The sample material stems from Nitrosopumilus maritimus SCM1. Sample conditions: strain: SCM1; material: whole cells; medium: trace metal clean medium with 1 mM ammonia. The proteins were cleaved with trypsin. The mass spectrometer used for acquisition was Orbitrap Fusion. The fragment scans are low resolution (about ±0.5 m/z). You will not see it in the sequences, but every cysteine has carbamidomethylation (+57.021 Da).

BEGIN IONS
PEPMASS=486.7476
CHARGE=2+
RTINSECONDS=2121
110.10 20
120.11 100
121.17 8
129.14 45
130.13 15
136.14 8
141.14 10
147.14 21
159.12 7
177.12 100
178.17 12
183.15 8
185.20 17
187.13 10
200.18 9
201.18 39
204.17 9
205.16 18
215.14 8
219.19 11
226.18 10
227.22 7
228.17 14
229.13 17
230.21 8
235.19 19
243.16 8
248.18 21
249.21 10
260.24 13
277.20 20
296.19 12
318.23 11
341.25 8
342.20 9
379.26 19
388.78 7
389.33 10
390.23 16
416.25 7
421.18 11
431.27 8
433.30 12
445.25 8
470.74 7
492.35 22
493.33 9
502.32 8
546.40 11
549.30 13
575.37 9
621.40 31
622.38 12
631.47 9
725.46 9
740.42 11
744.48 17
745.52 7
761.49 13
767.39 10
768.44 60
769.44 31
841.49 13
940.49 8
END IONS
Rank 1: GFFEIMTK
Probability correct: 0.99
Modified residues: none
Formula: C46H69N9O12S
Calculated mass: 971.4786 Da
Precursor error: +2.1 ppm
Intensity explained: 47%
Backbone bonds with an ion: 6 of 7
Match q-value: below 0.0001
Protein: Uroporphyrinogen III synthase HEM4 (Nmar_0493, A9A1A3)
Location: 204-211
Protein's organism: Nitrosopumilus maritimus
Marked peaks: 120.11 (imm. F); 129.14 (y1-H2O); 147.14 (y1); 177.12 (a2); 187.13 (b2-H2O); 205.16 (b2); 248.18 (y2); 379.26 (y3); 492.35 (y4); 493.33 (y4 M+1); 621.40 (y5); 622.38 (y5 M+1); 725.46 (b6); 768.44 (y6); 769.44 (y6 M+1)